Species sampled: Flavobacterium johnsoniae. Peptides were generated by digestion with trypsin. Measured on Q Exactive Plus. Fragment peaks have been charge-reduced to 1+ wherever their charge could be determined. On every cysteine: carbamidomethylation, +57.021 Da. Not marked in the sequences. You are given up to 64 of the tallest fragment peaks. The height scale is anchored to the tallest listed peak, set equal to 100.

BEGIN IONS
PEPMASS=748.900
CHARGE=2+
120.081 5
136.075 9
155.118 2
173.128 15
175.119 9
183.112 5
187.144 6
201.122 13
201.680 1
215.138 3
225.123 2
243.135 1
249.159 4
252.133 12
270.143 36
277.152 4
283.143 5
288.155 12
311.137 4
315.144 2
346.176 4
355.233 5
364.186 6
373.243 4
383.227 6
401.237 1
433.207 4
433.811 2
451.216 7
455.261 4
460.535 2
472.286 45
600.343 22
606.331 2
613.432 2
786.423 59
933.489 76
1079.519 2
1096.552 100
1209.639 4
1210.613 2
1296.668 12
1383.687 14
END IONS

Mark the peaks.
175.119: y1+ +R | 472.286: y4+ +PTV | 600.343: y5+ +Q | 786.423: y6+ +W | 933.489: y7+ +F | 1096.552: y8+ +Y | 1209.639: y9+ +I | 1296.668: y10+ +S | 1383.687: y11+ +S | 201.122: b2+ +IS | 288.155: b3+ +S | 401.237: b4+ +I | 455.261: y4-NH3+ | 1079.519: y8-NH3+ | 183.112: b2-H2O+ | 270.143: b3-H2O+ | 383.227: b4-H2O+ | 173.128: a2+ | 373.243: a4+ | 249.159: IY-CO internal | 277.152: IY internal | 283.143: YF-CO internal | 311.137: YF internal | 315.144: WQ internal | 346.176: SIY-H2O internal | 364.186: SIY internal | 451.216: SSIY internal | 120.081: Imm-F | 136.075: Imm-Y

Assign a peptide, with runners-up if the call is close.
ISSIYFWQPTVR (prob. 99%)

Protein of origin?
Zinc protease (SAMN05444388_1068, A0A1M5PRW3), residues 334 to 345.